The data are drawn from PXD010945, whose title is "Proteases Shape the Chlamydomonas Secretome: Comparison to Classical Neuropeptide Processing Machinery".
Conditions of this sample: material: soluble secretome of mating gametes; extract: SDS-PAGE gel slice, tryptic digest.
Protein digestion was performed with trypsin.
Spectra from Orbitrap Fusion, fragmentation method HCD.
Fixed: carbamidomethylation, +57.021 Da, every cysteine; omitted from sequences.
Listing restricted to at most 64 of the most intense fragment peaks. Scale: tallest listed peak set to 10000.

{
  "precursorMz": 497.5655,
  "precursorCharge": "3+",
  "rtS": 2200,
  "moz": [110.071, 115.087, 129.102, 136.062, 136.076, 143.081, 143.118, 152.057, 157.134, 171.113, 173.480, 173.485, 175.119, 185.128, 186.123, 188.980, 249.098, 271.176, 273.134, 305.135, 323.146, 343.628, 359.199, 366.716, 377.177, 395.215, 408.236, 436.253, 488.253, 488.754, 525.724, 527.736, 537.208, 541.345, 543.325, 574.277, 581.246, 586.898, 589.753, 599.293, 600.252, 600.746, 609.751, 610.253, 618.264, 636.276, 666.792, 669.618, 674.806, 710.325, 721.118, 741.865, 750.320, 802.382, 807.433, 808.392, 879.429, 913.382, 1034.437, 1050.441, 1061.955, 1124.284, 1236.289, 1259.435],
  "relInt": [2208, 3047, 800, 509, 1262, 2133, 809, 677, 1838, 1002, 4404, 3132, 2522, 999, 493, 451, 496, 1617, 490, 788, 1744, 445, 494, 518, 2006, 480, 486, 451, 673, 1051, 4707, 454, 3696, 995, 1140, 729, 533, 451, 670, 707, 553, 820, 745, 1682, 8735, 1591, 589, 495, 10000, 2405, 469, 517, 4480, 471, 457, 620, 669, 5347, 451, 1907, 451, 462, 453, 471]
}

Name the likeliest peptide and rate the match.
* AAIGQHYNVCSDR, 99%

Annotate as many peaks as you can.
immonium H 110.071
a2+ 115.087
immonium Y 136.076
b2+ 143.081
internal-IG-CO 143.118
internal-AI-CO 157.134
internal-IG 171.113
y1+ 175.119
internal-AI 185.128
internal-GQH 323.146
y3+ 377.177
y8++ 525.724
y4+ 537.208
y9-NH3++ 581.246
y9++ 589.753
y10-NH3++ 609.751
y10++ 618.264
y5+ 636.276
y11++ 674.806
y12++ 710.325
y6+ 750.320
y7+ 913.382
y8+ 1050.441

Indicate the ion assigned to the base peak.
The peak at m/z 674.806 is the ion y11++, which here means the last 11 residues (IGQHYNVCSDR), charge 2+.

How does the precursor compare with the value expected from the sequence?
Compared with the calculated m/z (497.5650), the error amounts to +1.0 ppm.

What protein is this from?
NAD-dependent epimerase/dehydratase domain-containing protein (CHLRE_10g440050v5, A8IIK4), residues 240 to 252 (not unique: other genes encoding it, 1).

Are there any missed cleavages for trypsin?
No, none.